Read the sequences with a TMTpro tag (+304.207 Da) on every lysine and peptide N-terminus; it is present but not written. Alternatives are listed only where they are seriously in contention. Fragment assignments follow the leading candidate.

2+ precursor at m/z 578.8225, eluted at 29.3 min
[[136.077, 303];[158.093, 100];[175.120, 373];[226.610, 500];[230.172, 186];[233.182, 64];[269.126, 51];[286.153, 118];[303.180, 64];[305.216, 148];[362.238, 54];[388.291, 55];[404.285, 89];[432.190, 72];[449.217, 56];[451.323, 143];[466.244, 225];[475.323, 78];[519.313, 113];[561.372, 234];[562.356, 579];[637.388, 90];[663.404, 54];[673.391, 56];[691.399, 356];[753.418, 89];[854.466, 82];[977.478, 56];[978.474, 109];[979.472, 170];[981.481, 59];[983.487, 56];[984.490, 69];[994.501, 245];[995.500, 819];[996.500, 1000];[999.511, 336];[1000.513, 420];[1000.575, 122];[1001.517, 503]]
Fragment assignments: y1 at 175.12, y2 at 303.18, y3 at 466.24, b1 at 362.24, b2 at 475.32, b3 at 562.36, b4 at 691.40, b5 at 854.47, y1-NH3 at 158.09, y2-NH3 at 286.15, y3-NH3 at 449.22, b4-H2O at 673.39, a4 at 663.40, imm Y at 136.08, intact tag at 305.22
Call: GLSEYQR
ID confidence: firm
Also possible: none in contention
PTMs: only the fixed ones
Molecular formula: C44[13C]7H82N12[15N]2O16
Theoretical neutral mass: 1155.6209 Da
Mass error: +8.3 ppm
Backbone bonds with an ion: 6 of 6
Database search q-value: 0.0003
From protein: Nuclear protein MDM1 (Mdm1, Q9D067)
Protein positions: 7-13
Species: Mus musculus

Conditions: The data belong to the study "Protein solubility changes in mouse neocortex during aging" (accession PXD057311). The sample derives from Mus musculus. Sample conditions: run type: fraction series; material: neocortex; fraction: basic pH fraction 54. Proteins were digested with trypsin. Measured on Orbitrap Exploris 480 (HCD).